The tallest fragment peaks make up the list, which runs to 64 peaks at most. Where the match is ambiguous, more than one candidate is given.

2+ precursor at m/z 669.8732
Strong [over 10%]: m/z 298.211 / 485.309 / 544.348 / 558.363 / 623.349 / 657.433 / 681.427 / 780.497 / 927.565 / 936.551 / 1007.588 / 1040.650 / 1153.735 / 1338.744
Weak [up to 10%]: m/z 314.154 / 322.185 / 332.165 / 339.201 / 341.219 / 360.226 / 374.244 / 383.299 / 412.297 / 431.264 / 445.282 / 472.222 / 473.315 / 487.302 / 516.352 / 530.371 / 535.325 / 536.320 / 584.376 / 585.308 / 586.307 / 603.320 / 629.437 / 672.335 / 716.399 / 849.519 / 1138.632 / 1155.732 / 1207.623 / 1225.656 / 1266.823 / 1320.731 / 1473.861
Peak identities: 322.185 y2 +FR, 536.320 y3 +K[hydroxyisobutyryl], 623.349 y4 +S, 849.519 y6 +LL, 936.551 y7 +S, 1007.588 y8 +A, 1138.632 y9 +M, 1225.656 y10 +S, 332.165 b3 +ISM, 603.320 b6 +ASL, 716.399 b7 +L, 314.154 b3-H2O, 472.222 b5-H2O, 585.308 b6-H2O, 1338.744 parent
First choice: ISMASLLSK[hydroxyisobutyryl]FR
Reliability: very likely, 90%
PTMs: hydroxyisobutyrylation on K9
Elemental formula: C60H103N15O17S
Bonds covered: 9 of 10
Protein: Solute carrier family 12 member 1 (Slc12a1, P55014)
Neutral mass: 1337.732 Da
Residues whose order the peaks leave open: F10-R11

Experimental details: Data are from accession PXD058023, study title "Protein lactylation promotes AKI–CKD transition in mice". Organism of origin: Mus musculus. Conditions of this sample: material: kidney. Proteins were digested with trypsin. Acquisition instrument: timsTOF Pro. Fragments with a clear isotope pattern were recalculated as singly charged ions.